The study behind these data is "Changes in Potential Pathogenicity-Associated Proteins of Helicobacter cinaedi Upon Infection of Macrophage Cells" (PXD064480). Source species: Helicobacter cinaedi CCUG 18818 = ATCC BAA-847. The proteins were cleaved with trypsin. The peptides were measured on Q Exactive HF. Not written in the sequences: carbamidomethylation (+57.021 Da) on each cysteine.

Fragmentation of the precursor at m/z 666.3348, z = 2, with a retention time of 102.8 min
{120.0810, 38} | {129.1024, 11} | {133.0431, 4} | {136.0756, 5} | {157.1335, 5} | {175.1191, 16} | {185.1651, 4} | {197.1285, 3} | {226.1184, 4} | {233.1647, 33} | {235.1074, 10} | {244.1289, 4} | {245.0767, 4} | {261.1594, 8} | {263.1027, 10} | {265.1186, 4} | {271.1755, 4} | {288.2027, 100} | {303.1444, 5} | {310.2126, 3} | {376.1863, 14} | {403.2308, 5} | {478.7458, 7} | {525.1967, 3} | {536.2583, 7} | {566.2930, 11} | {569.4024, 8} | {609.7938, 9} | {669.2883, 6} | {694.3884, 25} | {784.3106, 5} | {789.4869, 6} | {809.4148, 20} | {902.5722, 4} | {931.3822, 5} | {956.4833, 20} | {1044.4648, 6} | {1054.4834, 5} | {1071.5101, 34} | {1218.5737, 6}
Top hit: LFDFDKYDIR
ID confidence: 99%
Modifications: none
Molecular formula: C63H90N14O18
Calculated monoisotopic mass: 1330.6558 Da
Matched intensity: 83%
Protein match: Peptidoglycan-associated lipoprotein (HCBAA847_1320, A0AAI8MMZ9)
Species: Helicobacter cinaedi
Peptide ends: one end was not made by the enzyme
Order not shown by the fragments: none
Peak identities: 288.2027 y2, 120.0810 imm(F), 1071.5101 y8, 233.1647 a2, 694.3884 y5, 956.4833 y7, 809.4148 y6, 175.1191 y1, 376.1863 b3, 566.2930 y4, 235.1074 internal FD-CO, 263.1027 internal FD, 609.7938 y9++, 261.1594 b2, 478.7458 y7++, 536.2583 y8++, 1218.5737 y9, 1044.4648 b8, 136.0756 imm(Y), 403.2308 y3, 1054.4834 y8-NH3, 271.1755 y2-NH3, 244.1289 internal DK, 525.1967 internal FDFD